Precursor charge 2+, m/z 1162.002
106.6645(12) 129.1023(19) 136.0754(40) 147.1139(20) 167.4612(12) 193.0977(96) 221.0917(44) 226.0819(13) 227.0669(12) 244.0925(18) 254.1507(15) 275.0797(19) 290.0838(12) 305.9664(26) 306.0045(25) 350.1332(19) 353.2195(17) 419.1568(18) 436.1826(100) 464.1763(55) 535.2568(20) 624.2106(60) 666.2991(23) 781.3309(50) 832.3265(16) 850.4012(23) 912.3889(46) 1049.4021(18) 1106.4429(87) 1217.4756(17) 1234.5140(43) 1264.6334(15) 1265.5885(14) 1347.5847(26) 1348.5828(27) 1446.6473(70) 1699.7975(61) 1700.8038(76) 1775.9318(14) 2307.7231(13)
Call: GYENC[Carbamidomethyl]PGVVLQGHMDMVC[Carbamidomethyl]EK
Assignment confidence: 99%
Modified residues: carbamidomethylation on C5 and carbamidomethylation on C18 | Matched intensity: 83% | Cleavages seen: 14 of 19 | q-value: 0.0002 | Taxon: Clostridioides difficile | Observed mass: 2321.989 Da | Stretches of unproven order: G1-Y2, P6-V8, H13-M14, C18-E19
Marked peaks:
106.6645(12)(?) 129.1023(19)(y1-H2O) 136.0754(40)(immonium Y) 147.1139(20)(y1) 167.4612(12)(?) 193.0977(96)(a2) 221.0917(44)(b2) 226.0819(13)(EN-H2O internal) 227.0669(12)(?) 244.0925(18)(EN internal) 254.1507(15)(PGV internal) 275.0797(19)(NC[Carbamidomethyl] internal) 290.0838(12)(?) 305.9664(26)(?) 306.0045(25)(?) 350.1332(19)(b3) 353.2195(17)(PGVV internal) 419.1568(18)(y3-NH3) 436.1826(100)(y3) 464.1763(55)(b4) 535.2568(20)(y4) 624.2106(60)(b5) 666.2991(23)(y5) 781.3309(50)(y6) 832.3265(16)(?) 850.4012(23)(y15^2) 912.3889(46)(?) 1049.4021(18)(y8) 1106.4429(87)(y9) 1217.4756(17)(y10-NH3) 1234.5140(43)(y10) 1264.6334(15)(?) 1265.5885(14)(?) 1347.5847(26)(y11) 1348.5828(27)(y11 M+1) 1446.6473(70)(y12) 1699.7975(61)(y15) 1700.8038(76)(y15 M+1) 1775.9318(14)(?) 2307.7231(13)(?)

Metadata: Sample source (organism): Clostridioides difficile 630. Sample conditions: strain: 630; material: spores; extract: total spore proteins, urea 8 M. The digestion used trypsin. Fragmentation by HCD; spectra measured on Q Exactive HF.